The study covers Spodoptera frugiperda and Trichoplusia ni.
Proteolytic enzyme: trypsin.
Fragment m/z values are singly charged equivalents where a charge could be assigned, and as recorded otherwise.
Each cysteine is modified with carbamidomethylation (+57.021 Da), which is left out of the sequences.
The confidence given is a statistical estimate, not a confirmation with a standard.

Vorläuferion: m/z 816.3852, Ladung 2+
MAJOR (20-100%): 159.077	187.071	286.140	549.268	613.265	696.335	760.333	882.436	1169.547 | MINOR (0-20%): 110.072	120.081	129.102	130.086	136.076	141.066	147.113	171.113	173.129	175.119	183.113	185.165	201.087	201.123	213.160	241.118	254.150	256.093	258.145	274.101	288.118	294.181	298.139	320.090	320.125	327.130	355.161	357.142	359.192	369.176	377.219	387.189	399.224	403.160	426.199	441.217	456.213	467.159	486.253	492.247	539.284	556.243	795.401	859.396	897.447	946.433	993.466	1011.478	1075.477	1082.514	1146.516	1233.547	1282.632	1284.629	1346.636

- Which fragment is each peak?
  y1 at 147.113, y2 at 294.181, y3 at 441.217, y4 at 556.243, y5 at 613.265, y6 at 760.333, y7 at 859.396, y8 at 946.433, y9 at 1075.477, y10 at 1146.516, y11 at 1233.547, y12 at 1346.636, b2 at 187.071, b3 at 286.140, b4 at 399.224, b5 at 486.253, y1-H2O at 129.102, y1-NH3 at 130.086, y3-CH4SO at 377.219, y4-CH4SO at 492.247, y5-CH4SO at 549.268, y6-CH4SO at 696.335, y7-CH4SO at 795.401, y8-CH4SO at 882.436, y9-CH4SO at 1011.478, y10-CH4SO at 1082.514, y11-CH4SO at 1169.547, y12-CH4SO at 1282.632, b6-H2O at 539.284, a2 at 159.077, a3 at 258.145, internal AV at 171.113, internal LS-CO at 173.129, internal LS-H2O at 183.113, internal VL-CO at 185.165, internal AE at 201.087, internal LS at 201.123, internal VL at 213.160, internal SAE at 288.118, internal GDM[Oxidation] at 320.090, internal FGD at 320.125, internal AESV at 387.189, internal FGDM[Oxidation] at 467.159, immonium F at 120.081

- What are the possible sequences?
  DAVLSAESVFGDM[Oxidation]FK, probability 99%

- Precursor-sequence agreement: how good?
  From the calculated m/z, 816.3847, an error of +0.6 ppm follows.

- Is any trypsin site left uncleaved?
  The peptide contains none.